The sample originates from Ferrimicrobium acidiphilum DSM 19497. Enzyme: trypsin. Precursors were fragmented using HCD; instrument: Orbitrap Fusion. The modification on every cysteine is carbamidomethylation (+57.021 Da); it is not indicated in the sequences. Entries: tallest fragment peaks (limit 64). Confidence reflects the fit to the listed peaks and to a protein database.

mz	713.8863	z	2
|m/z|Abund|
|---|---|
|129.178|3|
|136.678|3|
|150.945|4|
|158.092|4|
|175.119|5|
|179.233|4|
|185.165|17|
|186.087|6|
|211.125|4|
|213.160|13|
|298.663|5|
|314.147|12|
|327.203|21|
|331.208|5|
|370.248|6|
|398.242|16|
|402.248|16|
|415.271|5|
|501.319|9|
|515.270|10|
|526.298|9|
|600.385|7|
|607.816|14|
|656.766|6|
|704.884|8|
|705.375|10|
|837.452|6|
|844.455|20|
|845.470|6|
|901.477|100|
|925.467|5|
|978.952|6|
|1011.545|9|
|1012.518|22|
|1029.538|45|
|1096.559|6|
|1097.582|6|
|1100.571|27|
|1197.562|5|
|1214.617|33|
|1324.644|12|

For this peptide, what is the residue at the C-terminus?
Residue: arginine (R).

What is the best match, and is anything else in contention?
LVNAQGEDVVAGVR
Reliability: 99%

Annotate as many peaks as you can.
y9 at 901.477 | y10 at 1029.538 | y12 at 1214.617 | y11 at 1100.571 | y10-NH3 at 1012.518 | b3 at 327.203 | y8 at 844.455 | a2 at 185.165 | y4 at 402.248 | b4 at 398.242 | y12²⁺ at 607.816 | b2 at 213.160 | internal NAQ at 314.147 | y10²⁺ at 515.270 | prec-NH3²⁺ at 705.375 | y5 at 501.319 | b5 at 526.298 | prec-H2O²⁺ at 704.884 | y6 at 600.385 | internal NA at 186.087 | a4 at 370.248 | b11 at 1096.559 | y3 at 331.208 | y1 at 175.119 | y1-NH3 at 158.092